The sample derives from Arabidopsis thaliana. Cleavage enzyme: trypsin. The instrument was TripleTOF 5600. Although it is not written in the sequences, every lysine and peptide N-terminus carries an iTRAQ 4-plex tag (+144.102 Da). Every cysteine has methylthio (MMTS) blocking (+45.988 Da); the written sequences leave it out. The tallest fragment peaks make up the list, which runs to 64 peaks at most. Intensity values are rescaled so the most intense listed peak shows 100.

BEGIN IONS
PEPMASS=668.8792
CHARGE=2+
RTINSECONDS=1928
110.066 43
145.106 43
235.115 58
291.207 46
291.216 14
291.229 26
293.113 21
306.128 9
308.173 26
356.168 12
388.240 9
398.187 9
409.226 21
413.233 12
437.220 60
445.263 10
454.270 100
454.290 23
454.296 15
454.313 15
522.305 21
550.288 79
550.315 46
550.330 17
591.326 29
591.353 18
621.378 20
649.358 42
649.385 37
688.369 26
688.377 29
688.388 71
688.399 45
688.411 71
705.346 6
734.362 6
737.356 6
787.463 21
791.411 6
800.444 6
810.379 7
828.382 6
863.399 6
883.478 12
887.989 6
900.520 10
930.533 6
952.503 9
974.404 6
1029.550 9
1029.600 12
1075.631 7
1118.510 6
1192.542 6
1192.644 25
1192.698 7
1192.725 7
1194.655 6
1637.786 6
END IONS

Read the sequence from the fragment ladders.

The neutral mass calculated from the precursor m/z 668.8792 and charge 2+ is 1335.744 Da.

From the C-terminus, the y series, with water plus one proton (19.018) as its origin:
y1 291.216: +272.198 = K(+144.10)
y2 454.270: +163.054 = Y
y3 591.326: +137.056 = H
y4 688.388: +97.062 = P
y5 787.463: +99.075 = V
y7 1029.600: +242.137 = a gap (could be E + L/I, in either order)
From the end of the y ladder to the whole peptide (MH+): 307.15 = Y with the terminal +144.10

Start at 1.007 (a proton) and follow the b series from the N-terminus:
b1 308.173: +307.166 = Y with the terminal +144.10
b2 437.220: +129.047 = E
b4 649.358: +212.138 = a gap (could be L/I + V, in either order)
b6 883.478: +234.120 = a gap (could be A + Y, or F + S, or H + P, in either order)
Difference between MH+ less water and the last b ion: 435.26 = a gap (could be K(+144.10) + Y, in either order)

Joining the ladders at b 437.220 and y 787.463: 113.08 = L/I

It matches YELVPHYK, which is 1335.743 Da by calculation. Telling L from I takes more than these masses.

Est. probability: 0.99
Peaks accounted for: 454.270 -> y2, 688.388 -> y4, 437.220 -> b2, 649.358 -> b4, 591.326 -> y3, 308.173 -> b1, 787.463 -> y5, 409.226 -> a2, 522.305 -> a3, 291.216 -> y1, 1029.600 -> y7, 883.478 -> b6